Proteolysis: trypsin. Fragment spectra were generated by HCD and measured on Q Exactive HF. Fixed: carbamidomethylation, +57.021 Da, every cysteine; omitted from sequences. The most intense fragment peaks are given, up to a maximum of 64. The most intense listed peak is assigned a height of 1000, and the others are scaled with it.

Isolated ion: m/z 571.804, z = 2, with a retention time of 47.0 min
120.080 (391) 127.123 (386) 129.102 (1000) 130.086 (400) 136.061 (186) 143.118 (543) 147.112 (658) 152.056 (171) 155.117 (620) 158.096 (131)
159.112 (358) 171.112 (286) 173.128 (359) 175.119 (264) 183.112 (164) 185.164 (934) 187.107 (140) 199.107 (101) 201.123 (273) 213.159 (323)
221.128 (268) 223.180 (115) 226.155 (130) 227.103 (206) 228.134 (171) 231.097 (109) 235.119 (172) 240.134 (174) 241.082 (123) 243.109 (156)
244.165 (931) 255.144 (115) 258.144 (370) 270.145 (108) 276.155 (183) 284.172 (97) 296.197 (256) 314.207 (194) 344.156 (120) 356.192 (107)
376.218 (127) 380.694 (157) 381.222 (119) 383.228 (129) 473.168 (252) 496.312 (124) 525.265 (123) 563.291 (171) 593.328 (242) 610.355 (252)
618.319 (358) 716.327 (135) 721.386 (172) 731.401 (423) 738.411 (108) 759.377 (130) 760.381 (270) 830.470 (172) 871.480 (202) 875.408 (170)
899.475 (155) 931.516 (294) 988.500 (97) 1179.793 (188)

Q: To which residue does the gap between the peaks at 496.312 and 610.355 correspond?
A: gap=114.043; residue=asparagine (N); residue mass=114.043

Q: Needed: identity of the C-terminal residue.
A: Lysine (K).

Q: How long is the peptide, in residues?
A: It contains 9 residues.

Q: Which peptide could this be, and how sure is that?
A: (+26)-KLDLNQEEK (90%)

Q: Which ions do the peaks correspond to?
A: 129.102 y1-18, 147.112 y1, 155.117 b1, 130.086 y1-17, 127.123 a1, 258.144 y2-18, 760.381 y6, 610.355 b5, 593.328 b5-17, 276.155 y2, 721.386 b6-17, 563.291 prec-17^2, 875.408 y7, 380.694 y6^2, 383.228 b3, 496.312 b4, 738.411 b6, 356.192 int(LNQ), 988.500 y8

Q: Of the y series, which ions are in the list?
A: y1, y2, y6, y7 and y8.

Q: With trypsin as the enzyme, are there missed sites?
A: 1 left uncut: after K1.

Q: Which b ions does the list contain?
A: b1, b3, b4, b5 and b6.

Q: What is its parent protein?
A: DNA repair protein XRCC1 (XRCC1, P18887), residues 247 to 255.